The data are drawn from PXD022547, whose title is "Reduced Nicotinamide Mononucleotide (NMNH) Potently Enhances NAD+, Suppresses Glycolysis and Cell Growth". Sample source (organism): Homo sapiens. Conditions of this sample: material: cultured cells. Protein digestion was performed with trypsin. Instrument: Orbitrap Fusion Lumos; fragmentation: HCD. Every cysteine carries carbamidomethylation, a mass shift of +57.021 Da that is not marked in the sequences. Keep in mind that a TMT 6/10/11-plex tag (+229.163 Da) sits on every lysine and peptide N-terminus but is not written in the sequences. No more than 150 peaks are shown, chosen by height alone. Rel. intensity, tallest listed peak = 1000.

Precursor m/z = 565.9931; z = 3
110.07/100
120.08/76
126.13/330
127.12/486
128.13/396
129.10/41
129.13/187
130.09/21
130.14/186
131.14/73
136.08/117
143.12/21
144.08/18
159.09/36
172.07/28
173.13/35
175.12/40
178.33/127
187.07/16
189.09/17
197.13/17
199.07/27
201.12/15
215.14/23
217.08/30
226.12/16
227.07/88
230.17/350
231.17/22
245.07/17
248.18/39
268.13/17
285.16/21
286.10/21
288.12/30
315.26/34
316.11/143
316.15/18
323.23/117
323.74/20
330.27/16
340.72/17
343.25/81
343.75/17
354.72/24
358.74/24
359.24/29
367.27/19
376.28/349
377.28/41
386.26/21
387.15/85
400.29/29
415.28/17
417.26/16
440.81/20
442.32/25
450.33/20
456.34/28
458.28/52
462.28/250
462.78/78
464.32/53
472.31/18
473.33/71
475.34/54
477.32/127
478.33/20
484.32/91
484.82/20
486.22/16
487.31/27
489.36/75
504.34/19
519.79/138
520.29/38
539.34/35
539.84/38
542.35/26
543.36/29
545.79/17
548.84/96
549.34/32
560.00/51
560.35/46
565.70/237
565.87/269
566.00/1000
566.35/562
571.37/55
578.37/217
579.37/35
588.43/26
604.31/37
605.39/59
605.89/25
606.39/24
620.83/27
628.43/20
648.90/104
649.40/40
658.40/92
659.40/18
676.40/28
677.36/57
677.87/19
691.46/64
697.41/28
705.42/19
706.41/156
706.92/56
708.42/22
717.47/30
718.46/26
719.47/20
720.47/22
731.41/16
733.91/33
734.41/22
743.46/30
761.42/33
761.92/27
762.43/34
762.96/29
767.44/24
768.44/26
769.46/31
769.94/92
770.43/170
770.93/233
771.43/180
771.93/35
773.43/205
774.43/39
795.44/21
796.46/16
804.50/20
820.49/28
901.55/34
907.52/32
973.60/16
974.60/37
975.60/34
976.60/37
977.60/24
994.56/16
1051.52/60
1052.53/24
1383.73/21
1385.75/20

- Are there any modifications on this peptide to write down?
  No, nothing to report.

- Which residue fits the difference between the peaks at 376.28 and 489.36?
  With a residue mass of 113.08, leucine or isoleucine (L/I) matches the gap of 113.08.

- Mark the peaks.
  y1 +K at 376.28 | y2 +I at 489.36 | y3(2+) +R at 323.23 | y5(2+) +YD at 462.28 | y6(2+) +D at 519.79 | y8(2+) +SD at 620.83 | y9(2+) +L at 677.36 | b1 +L at 343.25 | b2 +L at 456.34 | b4 +SD at 658.40 | b5 +D at 773.43 | b7 +YD at 1051.52 | b8(2+) +R at 604.31 | y3-NH3 at 628.43 | y4-NH3 at 743.46 | a1 at 315.26 | int(LSD) at 316.15 | imm Y at 136.08 | cleaved tag at 230.17 | reporter at 126.13 | reporter at 127.12 | reporter at 128.13 | reporter at 129.13 | reporter at 130.14 | reporter at 131.14 | cleaved tag iso1 at 231.17 | y3(2+) iso1 at 323.74 | y1 iso1 at 377.28 | y5(2+) iso1 at 462.78 | y6(2+) iso1 at 520.29 | b4 iso1 at 659.40 | y9(2+) iso1 at 677.87 | b5 iso1 at 774.43

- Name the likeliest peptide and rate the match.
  {"LLSDDYDRIK": 0.99}

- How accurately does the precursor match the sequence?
  Using the theoretical m/z of 565.9942, one obtains an error of -2.0 ppm.